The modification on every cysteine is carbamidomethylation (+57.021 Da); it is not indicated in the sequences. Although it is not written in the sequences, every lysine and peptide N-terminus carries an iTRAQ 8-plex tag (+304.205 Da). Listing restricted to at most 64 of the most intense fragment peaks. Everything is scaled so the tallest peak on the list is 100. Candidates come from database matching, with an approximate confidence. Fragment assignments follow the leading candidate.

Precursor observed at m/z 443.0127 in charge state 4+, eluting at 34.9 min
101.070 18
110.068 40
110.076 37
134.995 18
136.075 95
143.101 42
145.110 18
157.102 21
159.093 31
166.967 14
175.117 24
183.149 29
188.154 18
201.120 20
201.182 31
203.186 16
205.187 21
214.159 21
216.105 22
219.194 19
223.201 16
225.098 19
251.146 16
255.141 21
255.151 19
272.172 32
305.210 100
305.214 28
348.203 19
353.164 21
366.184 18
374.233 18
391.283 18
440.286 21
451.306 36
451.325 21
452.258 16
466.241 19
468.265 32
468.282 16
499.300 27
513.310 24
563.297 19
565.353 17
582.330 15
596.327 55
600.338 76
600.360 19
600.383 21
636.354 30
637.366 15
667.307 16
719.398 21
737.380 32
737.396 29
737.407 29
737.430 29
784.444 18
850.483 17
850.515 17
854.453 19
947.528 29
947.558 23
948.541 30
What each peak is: 101.070 [imm. Q] | 110.068 [imm. H] | 136.075 [imm. Y] | 175.117 [y1] | 255.141 [y2-NH3] | 272.172 [y2] | 305.210 [whole tag] | 348.203 [internal PLH] | 440.286 [a1] | 468.282 [b1] | 513.310 [y4] | 582.330 [y5-H2O] | 596.327 [b2] | 600.338 [y5] | 719.398 [y6-H2O] | 737.407 [y6] | 850.483 [y7] | 947.528 [y8]
Top candidate: YQILPLHSQIPR 99%
Backbone bonds with an ion: 9 of 11; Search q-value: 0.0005; Protein: RNA helicase (DHX9, A0ABI7WE28); Position in protein: 682-693; Protein's organism: Felis catus; Observed mass: 1768.022 Da; Stretches of unproven order: Q9-I10

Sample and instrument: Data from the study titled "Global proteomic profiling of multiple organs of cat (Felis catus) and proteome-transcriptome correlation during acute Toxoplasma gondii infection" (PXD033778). Species: Felis catus. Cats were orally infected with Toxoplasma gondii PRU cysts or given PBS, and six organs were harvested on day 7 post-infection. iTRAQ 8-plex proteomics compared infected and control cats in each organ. Sample conditions: time: 7 days post-infection. Proteins were digested with trypsin. Source instrument: TripleTOF 5600.